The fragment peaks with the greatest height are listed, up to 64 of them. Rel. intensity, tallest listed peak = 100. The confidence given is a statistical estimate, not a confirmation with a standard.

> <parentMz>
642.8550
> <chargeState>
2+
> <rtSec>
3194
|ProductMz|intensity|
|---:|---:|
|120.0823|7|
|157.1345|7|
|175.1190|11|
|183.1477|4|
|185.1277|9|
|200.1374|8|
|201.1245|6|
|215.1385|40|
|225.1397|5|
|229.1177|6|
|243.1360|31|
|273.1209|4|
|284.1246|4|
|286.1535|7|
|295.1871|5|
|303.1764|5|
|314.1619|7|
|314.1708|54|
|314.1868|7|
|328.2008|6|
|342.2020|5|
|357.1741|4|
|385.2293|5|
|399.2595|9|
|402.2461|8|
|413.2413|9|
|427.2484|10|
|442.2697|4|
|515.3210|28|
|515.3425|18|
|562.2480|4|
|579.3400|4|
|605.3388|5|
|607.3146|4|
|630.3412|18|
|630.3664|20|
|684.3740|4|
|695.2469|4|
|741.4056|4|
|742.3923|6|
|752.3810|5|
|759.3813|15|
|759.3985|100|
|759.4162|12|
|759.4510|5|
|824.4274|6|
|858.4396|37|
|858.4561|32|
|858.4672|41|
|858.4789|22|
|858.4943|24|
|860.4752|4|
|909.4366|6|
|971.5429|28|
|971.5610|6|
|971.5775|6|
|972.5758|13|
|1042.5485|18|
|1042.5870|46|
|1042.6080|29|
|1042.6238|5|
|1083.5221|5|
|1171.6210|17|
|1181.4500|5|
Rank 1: LEALVEDLVQR
Conf.: 0.99
Chemical formula: C56H97N15O19
Monoisotopic mass: 1283.7085 Da
Error: -10.2 ppm
Share of listed intensity explained: 54%
Residues whose order the peaks leave open: none
Assigned peaks: {"internal AL-CO": 157.1345, "y1+": 175.1190, "internal AL": 185.1277, "internal VE-CO": 201.1245, "a2+": 215.1385, "internal VE": 229.1177, "b2+": 243.1360, "y2-NH3+": 286.1535, "y2+": 303.1764, "b3+": 314.1708, "internal LVE": 342.2020, "a4+": 399.2595, "y3+": 402.2461, "internal EALV": 413.2413, "b4+": 427.2484, "y4+": 515.3210, "y5+": 630.3664, "b7-H2O+": 752.3810, "y6+": 759.3985, "y7+": 858.4672, "y8+": 971.5610, "y9+": 1042.5870, "y10+": 1171.6210}

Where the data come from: Enzymatic digestion was performed using trypsin. Data acquired on Orbitrap Fusion.